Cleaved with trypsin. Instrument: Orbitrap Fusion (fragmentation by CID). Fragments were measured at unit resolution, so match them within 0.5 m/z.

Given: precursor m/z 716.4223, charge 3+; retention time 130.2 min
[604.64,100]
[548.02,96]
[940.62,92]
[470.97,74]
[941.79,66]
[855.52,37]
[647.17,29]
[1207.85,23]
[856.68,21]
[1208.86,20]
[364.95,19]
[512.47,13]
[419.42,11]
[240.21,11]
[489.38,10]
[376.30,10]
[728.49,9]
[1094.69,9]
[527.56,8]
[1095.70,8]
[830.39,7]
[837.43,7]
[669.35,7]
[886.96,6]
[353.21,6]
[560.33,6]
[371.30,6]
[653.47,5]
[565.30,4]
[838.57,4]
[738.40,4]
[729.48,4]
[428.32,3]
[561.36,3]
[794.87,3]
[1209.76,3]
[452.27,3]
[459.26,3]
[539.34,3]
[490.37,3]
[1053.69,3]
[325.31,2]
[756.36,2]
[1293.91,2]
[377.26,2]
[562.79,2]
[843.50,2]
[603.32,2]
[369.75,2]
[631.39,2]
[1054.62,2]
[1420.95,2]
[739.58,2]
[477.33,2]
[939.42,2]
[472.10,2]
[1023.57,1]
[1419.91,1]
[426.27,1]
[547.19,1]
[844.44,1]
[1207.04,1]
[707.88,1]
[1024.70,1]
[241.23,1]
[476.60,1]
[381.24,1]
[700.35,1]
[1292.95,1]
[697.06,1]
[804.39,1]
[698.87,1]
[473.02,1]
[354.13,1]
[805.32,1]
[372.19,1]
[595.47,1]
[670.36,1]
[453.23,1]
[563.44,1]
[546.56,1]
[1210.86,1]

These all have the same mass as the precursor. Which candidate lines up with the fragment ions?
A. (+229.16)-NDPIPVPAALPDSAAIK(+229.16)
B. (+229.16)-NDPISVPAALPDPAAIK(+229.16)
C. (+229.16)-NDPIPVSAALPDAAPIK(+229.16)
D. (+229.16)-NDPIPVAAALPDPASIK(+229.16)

Answer: B ((+229.16)-NDPISVPAALPDPAAIK(+229.16)). Compare the matched b and y ions: 7 for A, 23 for B, 17 for C and 6 for D.

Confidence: high
What each peak is: y1 +K(+229.16) (376.30), y2 +I (489.38), y3 +A (560.33), y4 +A (631.39), y5 +P (728.49), y5^2 (364.95), y6 +D (843.50), y7 +P (940.62), y7^2 (470.97), y8 +L (1053.69), y8^2 (527.56), y9^2 +A (562.79), y11^2 +PA (647.17), b2 +(+229.16)-ND (459.26), b4 +PI (669.35), b5 +S (756.36), b6 +V (855.52), b6^2 (428.32), b8 +PA (1023.57), b8^2 (512.47), b9 +A (1094.69), b9^2 (548.02), b10 +L (1207.85), b10^2 (604.64), b5-H2O (738.40), b6-H2O (837.43), y1 M+1 (377.26), y2 M+1 (490.37), b4 M+1 (670.36), y5 M+1 (729.48), b5-H2O M+1 (739.58), y6 M+1 (844.44), b6 M+1 (856.68), y7 M+1 (941.79), y8 M+1 (1054.62), b10 M+1 (1208.86)